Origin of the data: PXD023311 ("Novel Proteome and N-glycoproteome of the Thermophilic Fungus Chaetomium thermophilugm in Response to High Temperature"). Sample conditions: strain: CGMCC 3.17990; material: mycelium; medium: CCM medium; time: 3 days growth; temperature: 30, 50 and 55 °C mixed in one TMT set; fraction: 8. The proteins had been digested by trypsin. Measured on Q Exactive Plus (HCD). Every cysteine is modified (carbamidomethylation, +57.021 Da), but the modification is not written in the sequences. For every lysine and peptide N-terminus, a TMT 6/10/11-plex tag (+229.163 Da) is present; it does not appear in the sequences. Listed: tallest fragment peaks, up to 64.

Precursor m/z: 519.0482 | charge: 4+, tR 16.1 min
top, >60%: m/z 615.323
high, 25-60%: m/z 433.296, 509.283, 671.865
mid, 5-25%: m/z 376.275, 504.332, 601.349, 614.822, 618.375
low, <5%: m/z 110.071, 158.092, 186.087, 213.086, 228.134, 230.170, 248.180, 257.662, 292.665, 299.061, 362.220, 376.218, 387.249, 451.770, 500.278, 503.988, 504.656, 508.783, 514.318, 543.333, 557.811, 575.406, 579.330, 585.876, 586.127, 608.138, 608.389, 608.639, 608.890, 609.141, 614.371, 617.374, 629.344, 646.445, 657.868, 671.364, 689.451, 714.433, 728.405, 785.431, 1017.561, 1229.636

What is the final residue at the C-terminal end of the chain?
Lysine (K).

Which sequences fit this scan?
- KGEEDPDLINAGK, probability 99%

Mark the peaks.
615.323	b7++
671.865	b8++
509.283	b5++
433.296	y2
618.375	y4
504.332	y3
601.349	y4-NH3
376.275	y1
230.170	whole tag
728.405	b9++
158.092	internal NA-CO
451.770	b4++
714.433	y5-NH3
186.087	internal NA
1017.561	b5
213.086	internal DP
785.431	b10++
557.811	b6++
228.134	internal IN
500.278	b5-H2O++
1229.636	b7
387.249	b3++